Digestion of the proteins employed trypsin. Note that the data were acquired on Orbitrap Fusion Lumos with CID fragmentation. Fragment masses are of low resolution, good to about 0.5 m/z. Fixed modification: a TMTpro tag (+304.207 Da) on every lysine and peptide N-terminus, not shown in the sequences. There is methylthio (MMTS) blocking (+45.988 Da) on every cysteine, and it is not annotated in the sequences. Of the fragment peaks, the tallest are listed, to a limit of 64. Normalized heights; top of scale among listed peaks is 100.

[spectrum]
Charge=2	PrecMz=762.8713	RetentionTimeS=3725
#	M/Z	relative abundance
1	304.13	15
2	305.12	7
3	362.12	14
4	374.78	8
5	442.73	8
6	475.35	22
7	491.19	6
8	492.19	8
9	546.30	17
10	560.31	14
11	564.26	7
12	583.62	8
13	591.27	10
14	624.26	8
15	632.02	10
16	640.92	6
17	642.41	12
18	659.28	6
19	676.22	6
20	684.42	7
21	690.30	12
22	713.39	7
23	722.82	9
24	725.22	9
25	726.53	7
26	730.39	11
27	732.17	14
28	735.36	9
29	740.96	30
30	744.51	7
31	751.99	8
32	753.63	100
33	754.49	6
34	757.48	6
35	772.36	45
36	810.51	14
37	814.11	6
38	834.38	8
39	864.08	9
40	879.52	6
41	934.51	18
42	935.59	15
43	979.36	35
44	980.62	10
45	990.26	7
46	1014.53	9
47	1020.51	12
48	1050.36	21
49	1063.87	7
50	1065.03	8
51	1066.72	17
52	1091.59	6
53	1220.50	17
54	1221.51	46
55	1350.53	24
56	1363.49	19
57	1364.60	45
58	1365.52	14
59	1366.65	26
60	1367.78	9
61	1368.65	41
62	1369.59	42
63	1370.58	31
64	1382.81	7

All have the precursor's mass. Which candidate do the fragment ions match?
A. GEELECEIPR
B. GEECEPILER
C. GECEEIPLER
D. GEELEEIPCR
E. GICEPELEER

Result: E, GICEPELEER.

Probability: 99%
Fragment matches:
304.13 → y2+
362.12 → b1+
475.35 → b2+
546.30 → y4+
624.26 → b3+
725.22 → a4+
735.36 → b4-H2O+
753.63 → parent-H2O++
772.36 → y6+
979.36 → b6+
1050.36 → y8+
1221.51 → b8+
1350.53 → b9+